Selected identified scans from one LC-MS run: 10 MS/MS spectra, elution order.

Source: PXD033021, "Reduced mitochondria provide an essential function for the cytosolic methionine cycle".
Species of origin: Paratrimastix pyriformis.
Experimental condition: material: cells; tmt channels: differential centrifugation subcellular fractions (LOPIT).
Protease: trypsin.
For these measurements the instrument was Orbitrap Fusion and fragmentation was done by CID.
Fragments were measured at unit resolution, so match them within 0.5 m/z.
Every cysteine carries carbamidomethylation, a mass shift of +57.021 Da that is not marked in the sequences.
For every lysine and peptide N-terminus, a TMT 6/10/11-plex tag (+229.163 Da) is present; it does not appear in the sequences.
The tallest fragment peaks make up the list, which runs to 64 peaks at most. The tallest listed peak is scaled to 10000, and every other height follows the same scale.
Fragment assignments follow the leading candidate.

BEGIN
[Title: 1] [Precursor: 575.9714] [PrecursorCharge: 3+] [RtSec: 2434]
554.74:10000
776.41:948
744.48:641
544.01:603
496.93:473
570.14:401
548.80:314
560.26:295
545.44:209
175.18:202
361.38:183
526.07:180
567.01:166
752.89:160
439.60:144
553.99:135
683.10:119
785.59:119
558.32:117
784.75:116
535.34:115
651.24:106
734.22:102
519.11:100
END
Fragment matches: 175.18: y(1); 496.93: b(4)²⁺; 545.44: b(5)²⁺; 776.41: b(9)²⁺
Sequence: KYQNPM(ox)EADR
Assignment confidence: probable, 90%
Formula: C68[13C]8H122N18[15N]2O23S
Error: +0.1 ppm
Share of listed intensity explained: 11%
Cleavages seen: 3 of 9
Precursor neutral mass: 1724.892 Da
Residues whose order the peaks leave open: K1-N4, M6-D9

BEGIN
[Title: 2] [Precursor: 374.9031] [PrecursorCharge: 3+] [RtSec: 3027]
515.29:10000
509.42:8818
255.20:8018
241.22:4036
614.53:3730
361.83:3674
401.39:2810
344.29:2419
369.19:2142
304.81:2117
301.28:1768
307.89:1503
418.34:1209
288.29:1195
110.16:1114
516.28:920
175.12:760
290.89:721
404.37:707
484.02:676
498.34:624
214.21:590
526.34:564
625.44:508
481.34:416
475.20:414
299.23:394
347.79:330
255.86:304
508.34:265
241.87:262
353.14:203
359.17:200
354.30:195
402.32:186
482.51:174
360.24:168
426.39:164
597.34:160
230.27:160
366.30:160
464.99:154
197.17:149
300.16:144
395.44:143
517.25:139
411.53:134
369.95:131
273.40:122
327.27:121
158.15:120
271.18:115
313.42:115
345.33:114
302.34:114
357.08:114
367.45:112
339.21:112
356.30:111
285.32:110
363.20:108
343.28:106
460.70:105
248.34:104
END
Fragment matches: 175.12: y(1); 288.29: y(2); 401.39: y(3); 515.29: y(4); 614.53: y(5); 307.89: y(5)²⁺; 301.28: b(1); 509.42: b(3); 255.20: b(3)²⁺; 304.81: b(4)²⁺; 361.83: b(5)²⁺; 418.34: b(6)²⁺; 498.34: y(4)-NH3; 344.29: a(2); 481.34: a(3); 369.19: parent-H2O³⁺; 110.16: immonium H; 402.32: y(3) M+1; 516.28: y(4) M+1
Sequence: AAHVNILR
Assignment confidence: secure, 99%
Formula: C47[13C]4H88N15[15N]O12
Error: +0.2 ppm
Share of listed intensity explained: 79%
Cleavages seen: 6 of 7
Precursor neutral mass: 1121.687 Da
Residues whose order the peaks leave open: A2-H3

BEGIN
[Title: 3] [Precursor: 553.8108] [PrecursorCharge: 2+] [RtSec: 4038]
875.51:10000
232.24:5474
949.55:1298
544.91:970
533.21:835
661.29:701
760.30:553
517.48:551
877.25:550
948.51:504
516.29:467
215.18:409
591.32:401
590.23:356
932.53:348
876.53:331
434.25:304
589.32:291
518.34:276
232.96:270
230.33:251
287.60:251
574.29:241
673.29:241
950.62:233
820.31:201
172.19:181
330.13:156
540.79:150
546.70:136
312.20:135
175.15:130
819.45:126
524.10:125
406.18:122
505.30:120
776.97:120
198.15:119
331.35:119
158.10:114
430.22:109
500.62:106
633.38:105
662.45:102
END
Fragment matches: 232.24: y(2); 574.29: y(5); 287.60: y(5)²⁺; 673.29: y(6); 820.31: y(7); 434.25: b(2); 533.21: b(3); 661.29: b(4); 760.30: b(5); 875.51: b(6); 932.53: b(7); 544.91: parent-H2O²⁺; 662.45: b(4) M+1; 876.53: b(6) M+1
Sequence: GFVQVDGR
Assignment confidence: secure, 99%
Formula: C46[13C]4H80N13[15N]O14
Error: -1.1 ppm
Share of listed intensity explained: 72%
Cleavages seen: 7 of 7
Precursor neutral mass: 1105.607 Da
Residues whose order the peaks leave open: none

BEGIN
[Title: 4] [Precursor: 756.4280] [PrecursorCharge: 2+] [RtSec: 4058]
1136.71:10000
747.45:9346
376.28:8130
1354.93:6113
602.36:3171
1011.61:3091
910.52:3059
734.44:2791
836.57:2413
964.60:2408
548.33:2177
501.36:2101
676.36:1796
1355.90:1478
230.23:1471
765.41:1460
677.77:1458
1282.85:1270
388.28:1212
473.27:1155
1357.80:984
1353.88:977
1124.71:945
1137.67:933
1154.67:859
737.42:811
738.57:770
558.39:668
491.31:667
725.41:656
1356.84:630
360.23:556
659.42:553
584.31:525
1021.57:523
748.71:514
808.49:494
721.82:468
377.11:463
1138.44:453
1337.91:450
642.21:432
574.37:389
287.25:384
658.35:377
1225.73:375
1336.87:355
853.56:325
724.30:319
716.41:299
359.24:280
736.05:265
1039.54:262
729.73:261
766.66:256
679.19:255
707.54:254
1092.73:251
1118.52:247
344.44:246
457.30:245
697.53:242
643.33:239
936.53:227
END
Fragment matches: 376.28: y(1); 491.31: y(2); 548.33: y(3); 676.36: y(4); 910.52: y(6); 1011.61: y(7); 1124.71: y(8); 1225.73: y(9); 287.25: b(1); 388.28: b(2); 501.36: b(3); 602.36: b(4); 765.41: b(5); 836.57: b(6); 964.60: b(7); 1021.57: b(8); 1136.71: b(9); 359.24: y(1)-NH3; 658.35: y(4)-H2O; 659.42: y(4)-NH3; 584.31: b(4)-H2O; 1118.52: b(9)-H2O; 360.23: a(2); 574.37: a(4); 737.42: a(5); 808.49: a(6); 936.53: a(7); 473.27: a(3) or y(2)-H2O; 377.11: y(1) M+1; 1137.67: b(9) M+1
Sequence: GTLTYAQGDK
Assignment confidence: secure, 99%
Formula: C61[13C]8H112N14[15N]2O21
Error: +1.2 ppm
Share of listed intensity explained: 59%
Cleavages seen: 9 of 9
Precursor neutral mass: 1510.841 Da
Residues whose order the peaks leave open: none

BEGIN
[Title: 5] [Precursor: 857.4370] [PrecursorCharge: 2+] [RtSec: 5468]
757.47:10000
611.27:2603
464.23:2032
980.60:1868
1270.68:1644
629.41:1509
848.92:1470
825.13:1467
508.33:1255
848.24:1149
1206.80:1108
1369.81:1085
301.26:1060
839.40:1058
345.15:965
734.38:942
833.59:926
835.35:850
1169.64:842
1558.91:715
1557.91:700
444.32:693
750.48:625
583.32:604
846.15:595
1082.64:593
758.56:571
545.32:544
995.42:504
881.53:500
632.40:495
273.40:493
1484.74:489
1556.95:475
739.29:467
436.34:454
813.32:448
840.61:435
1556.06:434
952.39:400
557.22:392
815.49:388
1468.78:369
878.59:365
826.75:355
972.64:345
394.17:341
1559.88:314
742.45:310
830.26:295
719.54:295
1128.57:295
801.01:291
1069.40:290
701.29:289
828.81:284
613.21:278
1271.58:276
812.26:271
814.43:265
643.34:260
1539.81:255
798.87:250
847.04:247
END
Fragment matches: 508.33: y(4); 734.38: y(6); 881.53: y(7); 995.42: y(8); 1082.64: y(9); 1169.64: y(10); 1270.68: y(11); 444.32: b(2); 545.32: b(3); 632.40: b(4); 719.54: b(5); 833.59: b(6); 980.60: b(7); 1206.80: b(9); 1468.78: b(11); 1539.81: b(12); 701.29: b(5)-H2O; 815.49: b(6)-H2O; 345.15: y(3) or b(1); 1369.81: y(12) or b(10); 848.24: parent-H2O²⁺; 1271.58: y(11) M+1
Sequence: DVTSSNFPEYVAR
Assignment confidence: secure, 99%
Formula: C73[13C]4H117N18[15N]O25
Error: +1.3 ppm
Share of listed intensity explained: 32%
Cleavages seen: 9 of 12
Precursor neutral mass: 1712.859 Da
Residues whose order the peaks leave open: D1-V2, P8-E9, Y10-V11

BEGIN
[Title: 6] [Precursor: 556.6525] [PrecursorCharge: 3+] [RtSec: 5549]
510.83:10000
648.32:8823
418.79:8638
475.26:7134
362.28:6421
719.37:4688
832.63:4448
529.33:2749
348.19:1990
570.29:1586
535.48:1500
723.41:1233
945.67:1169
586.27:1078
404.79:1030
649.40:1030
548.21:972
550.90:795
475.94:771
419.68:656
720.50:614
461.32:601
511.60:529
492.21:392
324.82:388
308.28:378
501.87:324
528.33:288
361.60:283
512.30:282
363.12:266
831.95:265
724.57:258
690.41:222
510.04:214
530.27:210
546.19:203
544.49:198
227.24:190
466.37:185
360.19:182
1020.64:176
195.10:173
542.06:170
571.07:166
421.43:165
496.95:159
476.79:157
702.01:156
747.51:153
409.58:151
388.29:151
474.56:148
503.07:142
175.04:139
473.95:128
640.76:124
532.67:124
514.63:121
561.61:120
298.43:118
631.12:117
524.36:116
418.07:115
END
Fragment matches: 648.32: y(5); 324.82: y(5)²⁺; 719.37: y(6); 832.63: y(7); 945.67: y(8); 570.29: y(10)²⁺; 529.33: b(3); 586.27: b(4); 723.41: b(5); 362.28: b(5)²⁺; 418.79: b(6)²⁺; 475.26: b(7)²⁺; 1020.64: b(8); 510.83: b(8)²⁺; 690.41: b(11)²⁺; 501.87: b(8)-H2O²⁺; 530.27: b(3) M+1; 649.40: y(5) M+1; 720.50: y(6) M+1; 724.57: b(5) M+1
Sequence: IADGHLLAPYVNR
Assignment confidence: secure, 99%
Formula: C73[13C]4H123N20[15N]O20
Error: -0.1 ppm
Share of listed intensity explained: 80%
Cleavages seen: 7 of 12
Precursor neutral mass: 1666.936 Da
Residues whose order the peaks leave open: I1-D3, P9-V11, N12-R13

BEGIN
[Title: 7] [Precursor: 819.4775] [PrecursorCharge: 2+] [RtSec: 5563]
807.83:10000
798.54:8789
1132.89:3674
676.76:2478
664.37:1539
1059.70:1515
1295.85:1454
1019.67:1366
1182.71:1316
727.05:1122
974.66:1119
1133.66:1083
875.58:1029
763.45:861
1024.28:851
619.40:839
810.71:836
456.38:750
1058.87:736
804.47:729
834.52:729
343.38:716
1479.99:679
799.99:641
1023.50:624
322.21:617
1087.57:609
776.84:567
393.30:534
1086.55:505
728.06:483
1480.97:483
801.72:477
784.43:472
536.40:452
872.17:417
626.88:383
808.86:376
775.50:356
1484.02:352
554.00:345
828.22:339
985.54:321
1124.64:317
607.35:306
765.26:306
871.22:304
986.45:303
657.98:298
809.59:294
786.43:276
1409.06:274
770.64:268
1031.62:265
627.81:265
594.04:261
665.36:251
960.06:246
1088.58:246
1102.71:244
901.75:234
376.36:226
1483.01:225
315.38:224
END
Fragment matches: 376.36: y(1); 536.40: y(2); 607.35: y(3); 664.37: y(4); 763.45: y(5); 834.52: y(6); 1019.67: y(8); 1182.71: y(9); 1295.85: y(10); 343.38: b(1); 456.38: b(2); 619.40: b(3); 804.47: b(5); 875.58: b(6); 974.66: b(7); 1031.62: b(8); 1102.71: b(9); 315.38: a(1); 810.71: parent-H2O²⁺; 665.36: y(4) M+1
Sequence: ILYGQAVGACK
Assignment confidence: secure, 99%
Formula: C68[13C]8H126N16[15N]2O19S
Error: +1.7 ppm
Share of listed intensity explained: 26%
Cleavages seen: 9 of 10
Precursor neutral mass: 1636.940 Da
Residues whose order the peaks leave open: G4-Q5

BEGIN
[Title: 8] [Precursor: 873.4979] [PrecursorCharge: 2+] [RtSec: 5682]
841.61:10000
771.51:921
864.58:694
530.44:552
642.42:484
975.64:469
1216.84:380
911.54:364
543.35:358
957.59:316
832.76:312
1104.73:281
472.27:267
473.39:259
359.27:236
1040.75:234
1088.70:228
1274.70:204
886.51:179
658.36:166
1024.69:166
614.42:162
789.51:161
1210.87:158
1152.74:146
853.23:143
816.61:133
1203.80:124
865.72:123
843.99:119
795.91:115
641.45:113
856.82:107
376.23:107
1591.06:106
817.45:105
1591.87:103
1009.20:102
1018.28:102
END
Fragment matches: 473.39: y(2); 530.44: y(3); 1104.73: y(8); 1274.70: y(10); 472.27: b(2); 543.35: b(3); 642.42: b(4); 789.51: b(5); 975.64: b(7); 1088.70: b(8); 1216.84: b(9); 771.51: y(5) or b(5)-H2O; 864.58: parent-H2O²⁺
Sequence: EIAVM(ox)ADLQGPK
Assignment confidence: secure, 99%
Formula: C71[13C]8H134N16[15N]2O23S
Error: +0.8 ppm
Share of listed intensity explained: 27%
Cleavages seen: 8 of 11
Precursor neutral mass: 1744.981 Da
Residues whose order the peaks leave open: E1-I2, A6-D7, P11-K12

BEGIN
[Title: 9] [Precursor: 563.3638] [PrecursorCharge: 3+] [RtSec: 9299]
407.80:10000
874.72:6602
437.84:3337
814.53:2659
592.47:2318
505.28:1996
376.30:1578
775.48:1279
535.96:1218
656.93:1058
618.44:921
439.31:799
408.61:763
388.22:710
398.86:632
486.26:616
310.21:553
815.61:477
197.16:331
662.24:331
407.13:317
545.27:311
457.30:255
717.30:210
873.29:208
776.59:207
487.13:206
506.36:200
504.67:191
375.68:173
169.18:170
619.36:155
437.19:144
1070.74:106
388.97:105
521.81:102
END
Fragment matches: 376.30: y(1); 505.28: y(2); 618.44: y(3); 814.53: y(5); 407.80: y(5)²⁺; 457.30: y(6)²⁺; 775.48: b(5); 388.22: b(5)²⁺; 874.72: b(6); 437.84: b(6)²⁺; 486.26: b(7)²⁺; 1070.74: b(8); 535.96: b(8)²⁺; 592.47: b(9)²⁺; 656.93: b(10)²⁺; 398.86: y(5)-H2O²⁺; 506.36: y(2) M+1; 619.36: y(3) M+1; 776.59: b(5) M+1; 815.61: y(5) M+1
Sequence: TLAFLVPVLEK
Assignment confidence: secure, 99%
Formula: C76[13C]8H140N14[15N]2O19
Error: +0.4 ppm
Share of listed intensity explained: 88%
Cleavages seen: 6 of 10
Precursor neutral mass: 1687.070 Da
Residues whose order the peaks leave open: T1-L5

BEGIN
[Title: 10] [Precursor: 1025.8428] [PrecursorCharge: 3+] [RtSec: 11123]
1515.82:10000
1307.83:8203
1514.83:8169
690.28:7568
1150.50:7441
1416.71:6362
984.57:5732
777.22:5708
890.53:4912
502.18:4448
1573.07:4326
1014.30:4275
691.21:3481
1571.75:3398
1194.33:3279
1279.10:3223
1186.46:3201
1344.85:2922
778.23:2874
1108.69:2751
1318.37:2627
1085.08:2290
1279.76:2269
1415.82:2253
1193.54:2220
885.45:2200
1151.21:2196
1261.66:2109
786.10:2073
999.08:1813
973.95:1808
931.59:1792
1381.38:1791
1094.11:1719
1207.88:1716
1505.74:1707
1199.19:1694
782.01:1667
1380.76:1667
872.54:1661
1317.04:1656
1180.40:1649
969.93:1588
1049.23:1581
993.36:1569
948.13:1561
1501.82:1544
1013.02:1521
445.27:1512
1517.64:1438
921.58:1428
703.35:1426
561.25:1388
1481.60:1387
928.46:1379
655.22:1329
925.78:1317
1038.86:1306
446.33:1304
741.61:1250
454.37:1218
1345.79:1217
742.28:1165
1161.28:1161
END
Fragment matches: 445.27: y(5); 502.18: y(6); 690.28: y(8); 777.22: y(9); 890.53: y(10); 1108.69: y(12); 1207.88: y(13); 655.22: b(3); 1514.83: b(11); 1571.75: b(12); 984.57: b(16)²⁺; 1150.50: b(19)²⁺; 1193.54: b(20)²⁺; 872.54: y(10)-H2O; 1344.85: b(24)²⁺ or b(9); 1415.82: b(10) or b(26)²⁺; 691.21: y(8) M+1; 778.23: y(9) M+1
Sequence: FFMLDGCDEAVGPSLVAFLSSTGGAAAR
Assignment confidence: probable, 90%
Formula: C133[13C]4H212N33[15N]O42S2
Error: +0.7 ppm
Share of listed intensity explained: 40%
Cleavages seen: 10 of 27
Precursor neutral mass: 3074.507 Da
Residues whose order the peaks leave open: F1-M3, L4-V11, P13-L15, A17-F18, S21-T22, G24-R28